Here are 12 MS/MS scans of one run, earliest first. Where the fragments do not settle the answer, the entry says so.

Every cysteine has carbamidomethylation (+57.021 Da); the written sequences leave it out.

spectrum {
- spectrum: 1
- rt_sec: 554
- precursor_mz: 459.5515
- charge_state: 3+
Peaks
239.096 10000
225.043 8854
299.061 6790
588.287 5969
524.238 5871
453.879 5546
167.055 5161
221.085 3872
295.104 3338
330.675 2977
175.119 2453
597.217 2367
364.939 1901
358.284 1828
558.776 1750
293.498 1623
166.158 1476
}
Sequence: SNKEEEERAER
P(correct): 0.90
Next best: none
Formula: C53H89N19O24
Measured neutral mass: 1375.633 Da
Peak labels:
175.119	y1
330.675	y5(2+)
453.879	p-NH3(3+)
524.238	y8(2+)
588.287	y9(2+)

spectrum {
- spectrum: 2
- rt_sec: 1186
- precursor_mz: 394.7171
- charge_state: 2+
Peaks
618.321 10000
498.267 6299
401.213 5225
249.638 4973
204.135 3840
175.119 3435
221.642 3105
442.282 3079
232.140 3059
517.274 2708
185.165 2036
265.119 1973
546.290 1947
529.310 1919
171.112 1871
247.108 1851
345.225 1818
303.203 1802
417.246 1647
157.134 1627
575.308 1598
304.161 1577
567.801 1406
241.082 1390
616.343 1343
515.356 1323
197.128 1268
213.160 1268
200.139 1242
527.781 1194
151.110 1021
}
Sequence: GITNVER
P(correct): 0.70
Next best: none
Measured neutral mass: 787.420 Da
Peak labels:
171.112	b2
175.119	y1
304.161	y2
517.274	y4
618.321	y5

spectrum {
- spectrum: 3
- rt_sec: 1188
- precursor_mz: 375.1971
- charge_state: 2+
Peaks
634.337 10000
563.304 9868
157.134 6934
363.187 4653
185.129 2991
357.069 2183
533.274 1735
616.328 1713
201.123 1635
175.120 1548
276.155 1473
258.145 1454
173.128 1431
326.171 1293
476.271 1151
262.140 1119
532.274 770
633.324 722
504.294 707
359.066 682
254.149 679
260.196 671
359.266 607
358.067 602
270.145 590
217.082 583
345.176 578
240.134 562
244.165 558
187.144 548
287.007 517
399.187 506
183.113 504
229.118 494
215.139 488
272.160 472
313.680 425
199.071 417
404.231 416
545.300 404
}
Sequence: no peptide assigned
Measured neutral mass: 748.380 Da

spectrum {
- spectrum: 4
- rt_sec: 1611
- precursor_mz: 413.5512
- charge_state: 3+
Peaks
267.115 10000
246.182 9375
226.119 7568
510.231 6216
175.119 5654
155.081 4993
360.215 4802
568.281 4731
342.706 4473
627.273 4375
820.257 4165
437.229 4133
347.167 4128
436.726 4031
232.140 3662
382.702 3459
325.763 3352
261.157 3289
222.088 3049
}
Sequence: no reliable match
Measured neutral mass: 1237.632 Da

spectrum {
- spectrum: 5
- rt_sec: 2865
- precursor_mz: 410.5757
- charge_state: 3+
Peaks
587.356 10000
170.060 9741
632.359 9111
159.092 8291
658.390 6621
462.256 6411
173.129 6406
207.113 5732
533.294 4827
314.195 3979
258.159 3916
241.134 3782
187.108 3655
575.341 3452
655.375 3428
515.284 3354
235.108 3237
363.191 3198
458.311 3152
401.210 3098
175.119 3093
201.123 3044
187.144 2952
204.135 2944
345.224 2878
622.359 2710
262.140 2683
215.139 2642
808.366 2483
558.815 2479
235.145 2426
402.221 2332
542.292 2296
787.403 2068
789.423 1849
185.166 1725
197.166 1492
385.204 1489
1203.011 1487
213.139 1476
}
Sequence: LGKENIIVTDK
P(correct): 0.95
Next best: none
Formula: C54H96N14O18
Measured neutral mass: 1228.705 Da
Peak labels:
262.140	y2
363.191	y3
462.256	y4
533.294	b10-H2O(2+)
542.292	b5
558.815	y10(2+)
575.341	y5
655.375	b6

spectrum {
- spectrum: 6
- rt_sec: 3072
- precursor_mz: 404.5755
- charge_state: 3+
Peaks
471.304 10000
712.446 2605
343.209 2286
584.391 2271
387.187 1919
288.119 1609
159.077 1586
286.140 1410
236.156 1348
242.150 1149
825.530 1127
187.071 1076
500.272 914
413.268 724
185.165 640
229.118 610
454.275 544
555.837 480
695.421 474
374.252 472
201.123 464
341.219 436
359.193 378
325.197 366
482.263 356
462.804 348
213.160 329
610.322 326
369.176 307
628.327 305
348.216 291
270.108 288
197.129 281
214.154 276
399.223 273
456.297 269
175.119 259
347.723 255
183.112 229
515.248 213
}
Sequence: not identified
Measured neutral mass: 1210.705 Da

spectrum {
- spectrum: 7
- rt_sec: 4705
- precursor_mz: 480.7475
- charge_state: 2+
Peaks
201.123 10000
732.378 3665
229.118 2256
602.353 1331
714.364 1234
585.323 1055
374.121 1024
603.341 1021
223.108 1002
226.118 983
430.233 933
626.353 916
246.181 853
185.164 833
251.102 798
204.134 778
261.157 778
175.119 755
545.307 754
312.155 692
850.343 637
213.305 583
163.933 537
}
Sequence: DLEEDIVK
P(correct): 0.75
Next best: none
Measured neutral mass: 959.480 Da
Peak labels:
201.123	a2
229.118	b2
246.181	y2
374.121	internal-EED
585.323	y5-H2O
603.341	y5
714.364	y6-H2O
732.378	y6

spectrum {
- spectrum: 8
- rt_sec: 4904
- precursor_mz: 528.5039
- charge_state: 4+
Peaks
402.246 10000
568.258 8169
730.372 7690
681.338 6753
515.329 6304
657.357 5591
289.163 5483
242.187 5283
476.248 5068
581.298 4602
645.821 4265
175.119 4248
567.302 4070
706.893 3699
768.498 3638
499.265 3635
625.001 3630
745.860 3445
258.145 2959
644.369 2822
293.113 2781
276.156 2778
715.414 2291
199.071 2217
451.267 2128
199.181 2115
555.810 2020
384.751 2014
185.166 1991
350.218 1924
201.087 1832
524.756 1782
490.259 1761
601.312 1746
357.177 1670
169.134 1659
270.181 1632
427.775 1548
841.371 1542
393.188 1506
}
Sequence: VLHTPGHTPGLCCLYEEK
P(correct): 0.90
Next best: none
Formula: C92H143N25O28S2
Measured neutral mass: 2109.986 Da
Peak labels:
185.166	a2
258.145	y2-H2O
276.156	y2
350.218	b3
393.188	internal-HTPG
451.267	b4
490.259	b10-H2O(2+)
499.265	b10(2+)
555.810	b11(2+)
568.258	y4
681.338	y5
841.371	y6

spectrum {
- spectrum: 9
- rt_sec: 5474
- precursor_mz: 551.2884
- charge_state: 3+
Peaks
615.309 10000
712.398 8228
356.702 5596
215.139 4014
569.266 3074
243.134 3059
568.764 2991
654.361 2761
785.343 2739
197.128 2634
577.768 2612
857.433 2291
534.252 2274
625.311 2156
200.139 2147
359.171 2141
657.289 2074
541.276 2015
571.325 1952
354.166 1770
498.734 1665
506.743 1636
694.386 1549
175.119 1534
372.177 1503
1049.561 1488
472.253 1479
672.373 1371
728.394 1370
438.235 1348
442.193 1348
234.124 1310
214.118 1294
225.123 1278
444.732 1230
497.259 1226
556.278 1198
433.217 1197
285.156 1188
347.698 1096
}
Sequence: no peptide assigned
Measured neutral mass: 1650.843 Da

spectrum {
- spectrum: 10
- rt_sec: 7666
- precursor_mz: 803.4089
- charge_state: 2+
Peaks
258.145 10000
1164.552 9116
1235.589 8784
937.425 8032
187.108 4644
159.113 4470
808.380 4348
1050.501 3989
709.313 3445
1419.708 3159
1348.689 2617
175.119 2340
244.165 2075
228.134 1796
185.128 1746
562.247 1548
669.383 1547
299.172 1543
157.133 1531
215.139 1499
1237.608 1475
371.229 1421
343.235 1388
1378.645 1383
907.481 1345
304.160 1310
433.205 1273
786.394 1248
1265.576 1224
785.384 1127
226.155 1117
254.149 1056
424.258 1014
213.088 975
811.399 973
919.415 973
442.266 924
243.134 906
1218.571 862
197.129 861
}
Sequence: no reliable match
Measured neutral mass: 1604.803 Da

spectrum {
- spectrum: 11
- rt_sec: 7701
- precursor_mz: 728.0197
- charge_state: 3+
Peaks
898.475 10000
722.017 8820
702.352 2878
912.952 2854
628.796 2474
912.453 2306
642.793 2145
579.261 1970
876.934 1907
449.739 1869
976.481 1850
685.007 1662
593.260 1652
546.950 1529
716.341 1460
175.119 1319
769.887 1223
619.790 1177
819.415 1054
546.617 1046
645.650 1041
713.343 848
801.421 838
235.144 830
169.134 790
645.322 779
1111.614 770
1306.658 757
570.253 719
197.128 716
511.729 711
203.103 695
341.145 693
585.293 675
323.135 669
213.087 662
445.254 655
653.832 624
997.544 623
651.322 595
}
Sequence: unidentified
Measured neutral mass: 2181.037 Da

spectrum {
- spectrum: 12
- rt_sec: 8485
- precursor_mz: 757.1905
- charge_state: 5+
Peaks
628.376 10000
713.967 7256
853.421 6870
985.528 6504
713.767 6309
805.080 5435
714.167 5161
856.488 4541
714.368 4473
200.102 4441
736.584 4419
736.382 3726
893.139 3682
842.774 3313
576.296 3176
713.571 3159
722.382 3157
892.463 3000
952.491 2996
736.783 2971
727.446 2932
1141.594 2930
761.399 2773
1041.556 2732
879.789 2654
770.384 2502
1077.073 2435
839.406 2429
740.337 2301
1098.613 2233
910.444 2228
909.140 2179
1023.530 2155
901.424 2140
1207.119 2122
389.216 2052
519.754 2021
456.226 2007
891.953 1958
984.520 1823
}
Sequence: none found
Measured neutral mass: 3780.916 Da

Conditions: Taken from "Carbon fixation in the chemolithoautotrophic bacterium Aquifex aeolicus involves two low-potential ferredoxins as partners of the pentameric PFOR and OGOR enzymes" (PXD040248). The sample material stems from Aquifex aeolicus. Conditions of this sample: strain: VF5; material: cells; medium: SME mineral medium with H2/CO2 and thiosulfate; time: late exponential phase; extract: soluble fraction. Proteins were proteolysed with trypsin. Run on Q Exactive, fragmented with HCD.